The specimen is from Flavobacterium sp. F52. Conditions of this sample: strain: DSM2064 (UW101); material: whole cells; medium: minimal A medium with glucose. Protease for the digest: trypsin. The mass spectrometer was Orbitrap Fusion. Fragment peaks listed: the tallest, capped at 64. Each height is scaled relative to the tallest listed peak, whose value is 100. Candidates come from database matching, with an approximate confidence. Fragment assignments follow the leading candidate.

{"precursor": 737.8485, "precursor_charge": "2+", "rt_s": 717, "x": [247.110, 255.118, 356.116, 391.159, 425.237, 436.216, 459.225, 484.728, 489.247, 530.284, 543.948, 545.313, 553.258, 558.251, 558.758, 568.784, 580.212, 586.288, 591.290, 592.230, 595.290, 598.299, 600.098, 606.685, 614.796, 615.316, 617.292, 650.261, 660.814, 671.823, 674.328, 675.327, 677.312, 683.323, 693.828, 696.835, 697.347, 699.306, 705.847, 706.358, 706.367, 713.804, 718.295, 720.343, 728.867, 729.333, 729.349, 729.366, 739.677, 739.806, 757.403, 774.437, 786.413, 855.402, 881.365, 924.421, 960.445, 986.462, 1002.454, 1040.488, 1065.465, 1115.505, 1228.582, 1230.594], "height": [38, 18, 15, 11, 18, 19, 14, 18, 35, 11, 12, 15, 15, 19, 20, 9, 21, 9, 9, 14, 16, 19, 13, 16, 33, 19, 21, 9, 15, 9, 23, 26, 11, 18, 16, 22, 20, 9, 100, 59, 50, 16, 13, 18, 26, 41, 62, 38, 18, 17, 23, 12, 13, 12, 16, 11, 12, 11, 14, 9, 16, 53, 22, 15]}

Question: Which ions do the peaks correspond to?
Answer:
247.110  b2
425.237  b4-CH4SO
436.216  y7++
484.728  y8-H2O++
545.313  y4
558.251  y9++
558.758  y9++ iso1
614.796  y10++
705.847  precursor-CH4SO++
718.295  b6
729.333  precursor-NH3++
757.403  y6
986.462  y8
1115.505  y9
1228.582  y10

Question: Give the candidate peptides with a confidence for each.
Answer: M(+15.99)VIEDNPDNQKR [secure]

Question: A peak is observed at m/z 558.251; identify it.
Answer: The m/z 558.251 peak is y9++, meaning the last 9 residues (EDNPDNQKR), charge 2+.

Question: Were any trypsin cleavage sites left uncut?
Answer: 1, namely after K11.